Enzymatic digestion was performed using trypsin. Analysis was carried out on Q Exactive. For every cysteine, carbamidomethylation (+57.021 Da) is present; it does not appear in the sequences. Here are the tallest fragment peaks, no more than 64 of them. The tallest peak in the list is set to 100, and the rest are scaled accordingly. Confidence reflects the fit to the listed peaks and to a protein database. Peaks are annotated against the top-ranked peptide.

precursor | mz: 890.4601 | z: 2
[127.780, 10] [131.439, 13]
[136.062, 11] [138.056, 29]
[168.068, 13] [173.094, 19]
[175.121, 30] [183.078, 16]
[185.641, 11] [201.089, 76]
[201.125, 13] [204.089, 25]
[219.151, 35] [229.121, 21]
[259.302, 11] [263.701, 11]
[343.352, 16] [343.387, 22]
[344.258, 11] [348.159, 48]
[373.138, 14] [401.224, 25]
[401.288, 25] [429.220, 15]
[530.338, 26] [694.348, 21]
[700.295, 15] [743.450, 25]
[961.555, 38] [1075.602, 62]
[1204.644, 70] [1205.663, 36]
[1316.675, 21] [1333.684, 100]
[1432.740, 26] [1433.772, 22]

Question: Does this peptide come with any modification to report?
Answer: No.

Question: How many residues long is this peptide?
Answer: Length: 15 residues.

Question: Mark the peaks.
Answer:
* 175.121 = y1
* 401.288 = y3
* 530.338 = y4
* 743.450 = y6
* 961.555 = y8
* 1075.602 = y9
* 1204.644 = y10
* 1333.684 = y11
* 1432.740 = y12
* 201.089 = b2
* 348.159 = b3
* 1316.675 = y11-NH3
* 183.078 = b2-H2O
* 429.220 = b4-H2O
* 173.094 = a2
* 201.125 = internal VE-CO
* 229.121 = internal VE
* 373.138 = internal EEN

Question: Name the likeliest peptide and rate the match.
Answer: EAFVEENAFNVEILR
P(correct): 99%
Alternative assignments: none in contention

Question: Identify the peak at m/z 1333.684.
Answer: The ion at m/z 1333.684 is y11, corresponding to the last 11 residues (EENAFNVEILR), charge 1+.

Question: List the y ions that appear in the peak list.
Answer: y1, y3, y4, y6, y8, y9, y10, y11 and y12.

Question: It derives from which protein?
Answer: Desmocollin-3 (DSC3, Q14574), residues 361 to 375.